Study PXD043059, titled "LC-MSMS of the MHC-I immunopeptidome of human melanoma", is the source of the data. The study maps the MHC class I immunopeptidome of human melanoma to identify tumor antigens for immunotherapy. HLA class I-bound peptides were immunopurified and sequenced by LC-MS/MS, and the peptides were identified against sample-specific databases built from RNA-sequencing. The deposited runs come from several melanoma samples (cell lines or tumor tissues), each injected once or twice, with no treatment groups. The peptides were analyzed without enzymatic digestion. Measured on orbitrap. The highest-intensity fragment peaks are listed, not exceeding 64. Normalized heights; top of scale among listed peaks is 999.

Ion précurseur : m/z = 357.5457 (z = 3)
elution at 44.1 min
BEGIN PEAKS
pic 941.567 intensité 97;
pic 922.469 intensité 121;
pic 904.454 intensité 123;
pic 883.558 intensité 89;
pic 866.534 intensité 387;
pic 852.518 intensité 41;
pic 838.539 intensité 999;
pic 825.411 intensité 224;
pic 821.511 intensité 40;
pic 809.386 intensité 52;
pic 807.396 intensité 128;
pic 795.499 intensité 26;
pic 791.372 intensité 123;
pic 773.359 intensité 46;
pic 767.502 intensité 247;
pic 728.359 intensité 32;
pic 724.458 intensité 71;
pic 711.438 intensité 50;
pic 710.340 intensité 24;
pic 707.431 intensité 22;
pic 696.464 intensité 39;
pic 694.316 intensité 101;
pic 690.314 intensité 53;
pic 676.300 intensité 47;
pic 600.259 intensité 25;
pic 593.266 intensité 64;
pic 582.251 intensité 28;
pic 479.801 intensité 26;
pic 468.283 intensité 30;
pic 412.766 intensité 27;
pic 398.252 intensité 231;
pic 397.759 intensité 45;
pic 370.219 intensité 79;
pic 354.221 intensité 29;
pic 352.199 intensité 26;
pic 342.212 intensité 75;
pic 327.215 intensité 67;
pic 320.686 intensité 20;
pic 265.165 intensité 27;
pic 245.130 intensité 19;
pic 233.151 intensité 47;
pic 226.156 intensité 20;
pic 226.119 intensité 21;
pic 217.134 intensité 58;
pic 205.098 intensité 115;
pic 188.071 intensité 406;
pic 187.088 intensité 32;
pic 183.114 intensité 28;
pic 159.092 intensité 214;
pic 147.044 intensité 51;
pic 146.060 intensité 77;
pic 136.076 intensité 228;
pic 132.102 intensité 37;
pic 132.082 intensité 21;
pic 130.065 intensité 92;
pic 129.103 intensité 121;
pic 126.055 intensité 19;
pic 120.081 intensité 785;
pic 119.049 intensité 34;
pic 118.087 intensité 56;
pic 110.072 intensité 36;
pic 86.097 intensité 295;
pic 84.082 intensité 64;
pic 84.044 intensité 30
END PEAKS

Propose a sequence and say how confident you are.
RVAAVRAAAW
Match confidence: almost certain

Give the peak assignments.
159.092 = imm(W), 187.088 = y(1)-H2O, 205.098 = y(1), 327.215 = b(3), 354.221 = b(7)-NH3²⁺, 398.252 = b(4), 696.464 = a(7), 707.431 = b(7)-NH3, 724.458 = b(7), 767.502 = a(8), 795.499 = b(8), 838.539 = a(9), 866.534 = b(9)

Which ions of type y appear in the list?
y1.

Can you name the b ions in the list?
b3, b4, b7, b8 and b9.